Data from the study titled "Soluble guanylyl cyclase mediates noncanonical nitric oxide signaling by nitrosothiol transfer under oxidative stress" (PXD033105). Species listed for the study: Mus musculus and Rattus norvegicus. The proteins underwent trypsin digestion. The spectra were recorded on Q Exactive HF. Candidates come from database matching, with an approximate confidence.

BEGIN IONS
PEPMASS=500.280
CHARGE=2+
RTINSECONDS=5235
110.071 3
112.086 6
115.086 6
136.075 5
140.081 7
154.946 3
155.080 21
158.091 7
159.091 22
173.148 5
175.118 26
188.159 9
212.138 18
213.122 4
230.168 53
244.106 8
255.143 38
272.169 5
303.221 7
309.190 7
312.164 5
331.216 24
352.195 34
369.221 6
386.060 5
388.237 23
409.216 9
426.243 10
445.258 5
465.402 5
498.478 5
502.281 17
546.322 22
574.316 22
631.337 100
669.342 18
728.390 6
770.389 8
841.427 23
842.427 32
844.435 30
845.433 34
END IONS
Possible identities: {"[TMT6plex]-TGWGPPR": "99%"}
Modifications: a TMT 6/10/11-plex tag on the N-terminus | Molecular formula: C43[13C]4H71N12[15N]O11 | Explained intensity: 66% | Cleavages seen: 6 of 6 | Source protein: Branched-chain-amino-acid aminotransferase, mitochondrial (Bcat2, O35854) | Residues: 74-80 | Stretches of unproven order: none
Fragment assignments:
631.337,b4
230.168,cleaved tag
255.143,y2-NH3
352.195,y3-NH3
175.118,y1
331.216,b1
388.237,b2
546.322,a3
574.316,b3
159.091,imm. W
155.080,internal GP
669.342,y6
426.243,y4
409.216,y4-NH3
244.106,internal GW
158.091,y1-NH3
303.221,a1
728.390,b5
112.086,imm. R-NH3
369.221,y3
272.169,y2